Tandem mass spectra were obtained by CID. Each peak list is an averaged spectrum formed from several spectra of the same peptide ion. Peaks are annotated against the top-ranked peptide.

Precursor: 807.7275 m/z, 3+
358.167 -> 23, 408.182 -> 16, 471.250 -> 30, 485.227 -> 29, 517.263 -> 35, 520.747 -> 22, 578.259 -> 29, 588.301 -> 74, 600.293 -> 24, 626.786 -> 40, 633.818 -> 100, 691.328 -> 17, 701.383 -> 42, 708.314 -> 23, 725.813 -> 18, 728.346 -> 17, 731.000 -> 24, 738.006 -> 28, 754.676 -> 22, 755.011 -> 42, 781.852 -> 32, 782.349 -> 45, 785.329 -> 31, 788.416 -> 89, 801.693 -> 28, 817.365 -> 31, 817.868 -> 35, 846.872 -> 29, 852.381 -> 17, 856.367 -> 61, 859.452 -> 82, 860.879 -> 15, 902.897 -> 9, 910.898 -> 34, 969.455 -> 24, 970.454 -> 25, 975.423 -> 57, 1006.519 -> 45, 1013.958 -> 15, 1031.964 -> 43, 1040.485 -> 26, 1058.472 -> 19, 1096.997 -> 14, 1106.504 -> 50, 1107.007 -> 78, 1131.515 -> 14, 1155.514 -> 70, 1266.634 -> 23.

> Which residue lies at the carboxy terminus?
R = arginine.

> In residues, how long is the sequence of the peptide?
The peptide is 22 residues long.

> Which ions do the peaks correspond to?
517.263 is y4; 588.301 is y5 +A; 701.383 is y6 +L; 788.416 is y7 +S; 859.452 is y8 +A; 1006.519 is y9 +F; 1266.634 is y11 +PY; 633.818 is y11++; 691.328 is y12++ +D; 785.329 is b7; 856.367 is b8 +A; 969.455 is b9 +L; 485.227 is b9++; 1040.485 is b10 +A; 520.747 is b10++; 1155.514 is b11 +D; 578.259 is b11++; 626.786 is b12++ +P; 708.314 is b13++ +Y; 781.852 is b14++ +F; 817.365 is b15++ +A; 860.879 is b16++ +S; 408.182 is int. PYF; 782.349 is b14++ isotope; 817.868 is b15++ isotope; 970.454 is b9 isotope

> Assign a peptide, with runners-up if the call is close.
1. DRPSAEEALADPYFASLANVER | firm